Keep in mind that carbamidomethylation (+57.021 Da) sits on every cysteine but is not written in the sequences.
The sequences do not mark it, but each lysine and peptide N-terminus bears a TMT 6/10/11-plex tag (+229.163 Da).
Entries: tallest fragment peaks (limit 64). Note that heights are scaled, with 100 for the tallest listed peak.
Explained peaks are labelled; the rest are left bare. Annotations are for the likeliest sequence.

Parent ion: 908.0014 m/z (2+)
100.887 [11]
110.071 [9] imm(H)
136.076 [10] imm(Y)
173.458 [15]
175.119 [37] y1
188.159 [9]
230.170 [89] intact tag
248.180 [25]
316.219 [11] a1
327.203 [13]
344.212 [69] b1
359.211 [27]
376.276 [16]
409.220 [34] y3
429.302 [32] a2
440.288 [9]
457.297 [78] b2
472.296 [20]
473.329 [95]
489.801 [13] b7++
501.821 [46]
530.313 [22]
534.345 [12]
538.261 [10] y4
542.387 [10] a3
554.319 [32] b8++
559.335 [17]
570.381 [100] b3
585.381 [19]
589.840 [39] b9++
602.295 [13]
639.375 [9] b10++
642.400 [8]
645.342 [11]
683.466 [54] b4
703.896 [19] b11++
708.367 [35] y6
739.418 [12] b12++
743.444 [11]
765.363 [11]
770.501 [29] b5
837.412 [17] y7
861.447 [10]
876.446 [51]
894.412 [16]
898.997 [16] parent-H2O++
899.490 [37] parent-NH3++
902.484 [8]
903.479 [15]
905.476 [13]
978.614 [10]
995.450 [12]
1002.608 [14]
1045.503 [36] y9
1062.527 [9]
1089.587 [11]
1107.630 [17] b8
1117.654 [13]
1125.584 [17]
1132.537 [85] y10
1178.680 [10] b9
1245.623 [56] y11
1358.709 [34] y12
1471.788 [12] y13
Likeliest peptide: NLLISHAEAVEAYR (firm, 99%)
Modifications: only the fixed ones
Chemical formula: C78[13C]4H132N21[15N]O24
Calculated monoisotopic mass: 1813.9889 Da
Share of listed intensity explained: 63%
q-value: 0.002
Specificity: one end was not made by the enzyme
Stretches of unproven order: H6-A7

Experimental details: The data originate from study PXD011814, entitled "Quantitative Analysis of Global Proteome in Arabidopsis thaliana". The origin of the sample is Arabidopsis thaliana. Liquid nitrogen grinding, urea lysis, TCA precipitation, trypsin digestion, TMT 6-plex labelling, high pH RP-HPLC into 18 fractions, nanoLC-MS/MS on Q Exactive with EASY-nLC 1000. Sample details: material: seedling. Peptides were generated by digestion with trypsin. The instrument in this experiment was Q Exactive; ions were fragmented by HCD.